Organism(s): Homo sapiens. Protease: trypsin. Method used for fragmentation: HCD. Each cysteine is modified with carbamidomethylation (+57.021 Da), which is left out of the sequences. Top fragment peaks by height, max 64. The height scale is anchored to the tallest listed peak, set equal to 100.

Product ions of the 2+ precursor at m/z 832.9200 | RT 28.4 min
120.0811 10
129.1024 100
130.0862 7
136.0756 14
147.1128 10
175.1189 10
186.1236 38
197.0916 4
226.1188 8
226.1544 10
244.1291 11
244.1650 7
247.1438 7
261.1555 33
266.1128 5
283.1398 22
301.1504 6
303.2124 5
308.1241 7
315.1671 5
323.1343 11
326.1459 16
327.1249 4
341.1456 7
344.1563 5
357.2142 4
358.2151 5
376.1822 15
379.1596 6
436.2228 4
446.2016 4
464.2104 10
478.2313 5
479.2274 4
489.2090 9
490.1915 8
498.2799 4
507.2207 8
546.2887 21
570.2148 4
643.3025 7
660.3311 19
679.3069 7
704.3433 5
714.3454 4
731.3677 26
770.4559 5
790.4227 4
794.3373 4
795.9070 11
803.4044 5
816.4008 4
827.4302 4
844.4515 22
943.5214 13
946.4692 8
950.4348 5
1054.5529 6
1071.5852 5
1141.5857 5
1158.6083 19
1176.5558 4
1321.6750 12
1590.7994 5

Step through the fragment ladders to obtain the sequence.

The precursor's neutral mass is 1663.825 Da, given m/z 832.9200 and charge 2+.

y series, C-terminal residue first, counted from water plus a proton (19.018):
y1 147.1128: +128.0950 = K
y2 261.1555: +114.0427 = N
y3 376.1822: +115.0267 = D
y5 546.2887: +170.1065 = a gap (could be A + V, or G + L/I, in either order)
y6 660.3311: +114.0424 = N
y7 731.3677: +71.0366 = A
y8 844.4515: +113.0838 = L/I
y9 943.5214: +99.0699 = V
y10 1071.5852: +128.0638 = Q
y11 1158.6083: +87.0231 = S
y12 1321.6750: +163.0667 = Y
How far from the last y ion to MH+? 343.16 = a gap that this step does not resolve

The b ladder begins at 1.007 (a proton) and is read from the N-terminus:
b? 344.1563: +343.1490 = a gap that this step does not resolve
b? 507.2207: +163.0644 = Y
b? 1176.5558: +669.3351 = a gap that this step does not resolve

The complement of y 546.2887 lies 57.00 from b 1176.5558: G
The complement of y 376.1822 lies 113.10 from b 1176.5558: L/I

Sequence with mass gaps: <gap 343.1490>YSQVLANGLDNK. Any L could be I.

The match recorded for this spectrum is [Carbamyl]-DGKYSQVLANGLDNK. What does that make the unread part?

The gap of 343.1490 is [Carbamyl]-DGK, calculated 343.149.
Calculated mass 1663.817 Da; observed 1663.825 Da.

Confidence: very high
Fragment assignments: 129.10: y1-H2O, 130.09: y1-NH3, 136.08: immonium Y, 147.11: y1, 186.12: internal GK, 244.13: y2-NH3, 261.16: y2, 315.17: internal SQV, 326.15: b3-H2O, 344.16: b3, 376.18: y3, 379.16: internal YSQ, 478.23: internal YSQV, 479.23: a4, 489.21: b4-H2O, 490.19: b4-NH3, 507.22: b4, 546.29: y5, 643.30: y6-NH3, 660.33: y6, 714.35: y7-NH3, 731.37: y7, 827.43: y8-NH3, 844.45: y8, 943.52: y9, 1054.55: y10-NH3, 1071.59: y10, 1141.59: y11-NH3, 1158.61: y11, 1176.56: b11, 1321.68: y12